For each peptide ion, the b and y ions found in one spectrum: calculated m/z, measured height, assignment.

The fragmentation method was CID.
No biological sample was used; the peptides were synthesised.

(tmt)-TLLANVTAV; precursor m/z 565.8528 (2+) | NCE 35
<peaks>
[942.582,50] "b7"
[841.534,100] "b6"
[742.466,17] "b5"
[290.171,33] "y3"
</peaks>

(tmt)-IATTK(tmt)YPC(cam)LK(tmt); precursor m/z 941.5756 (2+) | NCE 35
<peaks>
[1539.897,40] "y9"
[1506.875,19] "b9"
[1468.860,21] "y8"
[1393.791,7] "b8"
[1367.812,23] "y7"
[1266.764,15] "y6"
[1136.708,73] "b6"
[973.645,54] "b5"
[909.507,93] "y5"
[770.452,39] "y9++"
[753.941,7] "b9++"
[746.443,100] "y4"
[734.934,11] "y8++"
[697.399,9] "b8++"
[684.410,8] "y7++"
[649.390,5] "y3"
[633.886,13] "y6++"
[617.384,2] "b7++"
[616.387,6] "b4"
[568.858,4] "b6++"
[515.339,8] "b3"
[489.360,11] "y2"
[487.326,2] "b5++"
[414.291,9] "b2"
[376.276,16] "y1"
[343.254,11] "b1"
</peaks>

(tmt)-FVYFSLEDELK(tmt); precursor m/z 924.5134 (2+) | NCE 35
<peaks>
[873.471,33] "b5"
[862.472,39] "y5"
[786.439,54] "b4"
[733.429,47] "y4"
[639.370,64] "b3"
[618.402,100] "y3"
[489.360,42] "y2"
[488.282,5] "y6++"
[476.307,61] "b2"
[377.239,55] "b1"
[376.276,39] "y1"
</peaks>